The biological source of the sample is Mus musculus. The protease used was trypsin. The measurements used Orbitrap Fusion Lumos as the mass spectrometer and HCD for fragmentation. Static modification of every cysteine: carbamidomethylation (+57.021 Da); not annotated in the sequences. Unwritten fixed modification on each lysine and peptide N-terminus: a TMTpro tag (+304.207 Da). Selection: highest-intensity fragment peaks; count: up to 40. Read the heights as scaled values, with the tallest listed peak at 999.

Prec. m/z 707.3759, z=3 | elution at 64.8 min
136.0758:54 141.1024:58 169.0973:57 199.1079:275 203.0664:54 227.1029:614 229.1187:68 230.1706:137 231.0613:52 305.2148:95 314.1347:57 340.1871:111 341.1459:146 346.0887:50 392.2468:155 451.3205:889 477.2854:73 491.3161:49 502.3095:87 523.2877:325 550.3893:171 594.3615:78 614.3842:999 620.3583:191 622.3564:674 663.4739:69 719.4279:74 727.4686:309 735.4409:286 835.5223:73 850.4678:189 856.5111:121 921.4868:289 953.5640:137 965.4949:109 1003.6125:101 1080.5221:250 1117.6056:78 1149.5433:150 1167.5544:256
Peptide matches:
1) SMVLDDDSPEIYK, probability 99%
Formula: C81[13C]14H152N16[15N]4O31S; Backbone bonds with an ion: 12 of 12; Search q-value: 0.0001; Protein: Nexilin (Nexn, Q7TPW1); Position in protein: 281-293; Organism: Mus musculus; Order not fixed by the main ion series: none
Annotated peaks:
451.32,y1
614.38,y2
727.47,y3
856.51,y4
953.56,y5
477.29,y5^2
392.25,b1
523.29,b2
622.36,b3
735.44,b4
850.47,b5
965.49,b6
1080.52,b7
1167.55,b8
1149.54,b8-H2O
594.36,a3
199.11,internal PE-CO
203.07,internal DS
227.10,internal PE
229.12,internal LD
231.06,internal DD
314.13,internal SPE
340.19,internal PEI
346.09,internal DDD
136.08,Imm-Y
305.21,tag ion
Probably co-isolated: SVEVSDPVPAGDLVK, charge 3, m/z 707.41; its peaks: b2 491.32, y2 550.39, b3 620.36, y3 663.47, b4 719.43, y5 835.52, b6 921.49, y7 1003.61, b8 1117.61